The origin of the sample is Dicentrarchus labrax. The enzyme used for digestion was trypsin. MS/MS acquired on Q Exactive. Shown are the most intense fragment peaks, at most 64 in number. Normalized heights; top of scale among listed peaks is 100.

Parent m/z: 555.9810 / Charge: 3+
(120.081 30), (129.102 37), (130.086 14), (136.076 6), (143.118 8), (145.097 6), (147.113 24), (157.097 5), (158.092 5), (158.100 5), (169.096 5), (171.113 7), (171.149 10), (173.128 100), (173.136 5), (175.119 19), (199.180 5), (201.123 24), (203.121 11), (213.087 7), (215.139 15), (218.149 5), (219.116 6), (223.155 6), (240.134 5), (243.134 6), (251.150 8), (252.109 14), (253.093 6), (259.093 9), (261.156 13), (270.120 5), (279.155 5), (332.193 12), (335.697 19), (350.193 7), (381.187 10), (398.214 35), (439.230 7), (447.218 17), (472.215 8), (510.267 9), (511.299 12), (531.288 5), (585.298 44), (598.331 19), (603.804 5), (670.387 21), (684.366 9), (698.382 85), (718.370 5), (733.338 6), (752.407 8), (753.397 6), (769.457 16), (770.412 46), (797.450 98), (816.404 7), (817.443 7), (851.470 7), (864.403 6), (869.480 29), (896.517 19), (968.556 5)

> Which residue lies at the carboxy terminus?
Lysine, K.

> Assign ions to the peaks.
{"147.113": "y_1 +K", "261.156": "y_2 +N", "398.214": "y_3 +H", "511.299": "y_4 +I", "598.331": "y_5 +S", "350.193": "y_6^2 +T", "770.412": "y_7 +A", "869.480": "y_8 +V", "968.556": "y_9 +V", "472.215": "b_4", "585.298": "b_5 +L", "698.382": "b_6 +I", "797.450": "b_7 +V", "896.517": "b_8 +V", "129.102": "y_1-18", "130.086": "y_1-17", "381.187": "y_3-17", "752.407": "y_7-18", "851.470": "y_8-18", "670.387": "a_6", "769.457": "a_7", "143.118": "VA-28 internal", "171.113": "VA internal", "173.128": "SI-28 internal", "201.123": "SI internal", "215.139": "EL-28 internal", "223.155": "IH-28 internal", "243.134": "EL internal", "251.150": "IH internal", "252.109": "HN internal", "439.230": "TSIH internal"}

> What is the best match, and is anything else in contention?
ADRELIVVATSIHNK [99%]

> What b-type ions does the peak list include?
b4, b5, b6, b7 and b8.

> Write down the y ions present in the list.
y1, y2, y3, y4, y5, y6, y7, y8 and y9.

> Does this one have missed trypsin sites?
Missed cleavages: 1; C-terminal to R3.

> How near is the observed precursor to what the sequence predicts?
The mass error is +0.1 ppm, as the calculated m/z is 555.9809.